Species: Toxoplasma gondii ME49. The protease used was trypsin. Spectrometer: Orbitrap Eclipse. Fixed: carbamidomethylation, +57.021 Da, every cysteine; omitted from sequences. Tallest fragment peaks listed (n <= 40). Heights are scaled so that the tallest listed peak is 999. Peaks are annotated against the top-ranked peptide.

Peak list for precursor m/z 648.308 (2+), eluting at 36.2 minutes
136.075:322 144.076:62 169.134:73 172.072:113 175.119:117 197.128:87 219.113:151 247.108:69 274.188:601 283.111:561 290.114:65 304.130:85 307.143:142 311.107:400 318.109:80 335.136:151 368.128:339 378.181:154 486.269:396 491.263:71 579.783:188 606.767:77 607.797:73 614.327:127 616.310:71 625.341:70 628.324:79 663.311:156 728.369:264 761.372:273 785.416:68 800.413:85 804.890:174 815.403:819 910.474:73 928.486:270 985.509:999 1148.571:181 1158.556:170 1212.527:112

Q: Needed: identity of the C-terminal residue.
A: It is arginine (R).

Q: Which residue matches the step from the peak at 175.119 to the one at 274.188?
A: A residue mass of 99.068, that of valine (V), matches the observed gap of 99.069.

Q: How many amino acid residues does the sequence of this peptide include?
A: 11 residues long.

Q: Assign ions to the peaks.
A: 175.119 (y1 +R); 274.188 (y2 +V); 486.269 (y4 +PD); 614.327 (y5 +Q); 728.369 (y6 +N); 815.403 (y7 +S); 928.486 (y8 +L); 985.509 (y9 +G); 1148.571 (y10 +Y); 311.107 (b2 +M[Oxidation]Y); 368.128 (b3 +G); 910.474 (y8-H2O); 247.108 (b2-CH4SO); 304.130 (b3-CH4SO); 283.111 (a2); 616.310 (precursor-CH4SO(2+)); 136.075 (imm. Y)

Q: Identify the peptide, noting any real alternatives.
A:
* M[Oxidation]YGLSNQPDVR	99%
Looks chimeric with: NGYSPVIDCHTAHIACK, 3+, precursor 648.30. Ions: 172.072 (b2); 307.143 (y2); 335.136 (b3); 378.181 (y3); 491.263 (y4); 628.324 (y5); 800.413 (y7); 1212.527 (y10)